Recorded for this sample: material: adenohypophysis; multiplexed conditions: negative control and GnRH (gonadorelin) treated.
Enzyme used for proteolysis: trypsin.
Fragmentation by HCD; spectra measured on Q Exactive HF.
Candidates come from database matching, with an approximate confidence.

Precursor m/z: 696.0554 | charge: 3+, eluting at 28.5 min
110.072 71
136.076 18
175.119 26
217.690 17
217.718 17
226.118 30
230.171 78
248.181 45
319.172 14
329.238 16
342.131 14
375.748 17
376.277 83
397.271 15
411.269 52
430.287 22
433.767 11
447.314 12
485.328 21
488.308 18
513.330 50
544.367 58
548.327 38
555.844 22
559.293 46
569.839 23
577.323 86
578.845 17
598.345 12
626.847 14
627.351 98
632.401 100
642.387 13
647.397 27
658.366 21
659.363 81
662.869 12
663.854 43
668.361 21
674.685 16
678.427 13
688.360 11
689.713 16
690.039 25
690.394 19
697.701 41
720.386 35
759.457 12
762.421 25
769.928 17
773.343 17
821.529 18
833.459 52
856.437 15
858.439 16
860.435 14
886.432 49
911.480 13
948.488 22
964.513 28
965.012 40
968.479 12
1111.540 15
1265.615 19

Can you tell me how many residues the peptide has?
The peptide is 13 residues long.

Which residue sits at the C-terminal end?
K, lysine.

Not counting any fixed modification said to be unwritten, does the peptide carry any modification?
Yes, list a TMT 6/10/11-plex tag on the N-terminus, a TMT 6/10/11-plex tag on K1, deamidation on N7 and a TMT 6/10/11-plex tag on K13.

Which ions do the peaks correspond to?
376.277 (y1+), 548.327 (y3+), 647.397 (y4+), 762.421 (y5+), 833.459 (y6+), 948.488 (y7+), 1111.540 (y8+), 1265.615 (y10+), 375.748 (b2++), 821.529 (b3+), 411.269 (b3++), 488.308 (b5++), 569.839 (b6++), 627.351 (b7++), 662.869 (b8++), 720.386 (b9++), 769.928 (b10++), 226.118 (internal-APG), 136.076 (Imm-Y), 230.171 (cleaved tag)

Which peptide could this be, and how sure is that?
(tmt)-K(tmt)YAPGYN(deam)ADVGDK(tmt) (prob. 99%)

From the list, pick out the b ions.
b2, b3, b5, b6, b7, b8, b9 and b10.